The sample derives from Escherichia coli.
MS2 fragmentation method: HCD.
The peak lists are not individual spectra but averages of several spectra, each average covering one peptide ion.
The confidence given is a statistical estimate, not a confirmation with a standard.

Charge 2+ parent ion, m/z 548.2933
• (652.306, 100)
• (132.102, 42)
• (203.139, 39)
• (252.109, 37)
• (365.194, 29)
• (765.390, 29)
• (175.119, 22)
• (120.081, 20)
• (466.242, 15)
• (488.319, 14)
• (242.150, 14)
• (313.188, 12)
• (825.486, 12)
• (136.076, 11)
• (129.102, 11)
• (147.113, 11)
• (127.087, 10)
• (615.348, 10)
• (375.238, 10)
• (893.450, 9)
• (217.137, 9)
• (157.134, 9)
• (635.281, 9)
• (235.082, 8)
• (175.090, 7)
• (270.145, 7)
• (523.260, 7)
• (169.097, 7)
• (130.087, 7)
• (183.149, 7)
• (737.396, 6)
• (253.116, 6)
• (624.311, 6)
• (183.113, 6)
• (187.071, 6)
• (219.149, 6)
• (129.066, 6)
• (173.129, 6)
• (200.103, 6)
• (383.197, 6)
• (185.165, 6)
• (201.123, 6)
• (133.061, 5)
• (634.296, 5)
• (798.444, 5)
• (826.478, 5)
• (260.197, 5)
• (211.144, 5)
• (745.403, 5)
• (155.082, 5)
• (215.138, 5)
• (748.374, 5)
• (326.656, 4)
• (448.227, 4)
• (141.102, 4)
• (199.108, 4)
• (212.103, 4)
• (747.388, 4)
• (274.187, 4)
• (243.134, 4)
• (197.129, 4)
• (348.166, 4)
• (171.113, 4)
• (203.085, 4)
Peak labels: 132.102 is y1, 203.139 is y2, 252.109 is b2, 365.194 is b3, 466.242 is b4, 523.260 is b5, 652.306 is b6, 326.656 is b6^2, 765.390 is b7, 383.197 is b7^2, 893.450 is b8, 313.188 is y3-H2O, 235.082 is b2-NH3, 348.166 is b3-NH3, 448.227 is b4-H2O, 634.296 is b6-H2O, 635.281 is b6-NH3, 624.311 is a6, 737.396 is a7, 187.071 is int. GE, 197.129 is int. LT-H2O, 200.103 is int. QA, 215.138 is int. LT, 242.150 is int. IQ, 243.134 is int. EI, 253.116 is b2 isotope
Best match: NHLTGEIQAL (99%)
PTMs: none | Calculated mass: 1094.5720 Da | Bond coverage: 8 of 9 | Residues the ladder does not order: N1-H2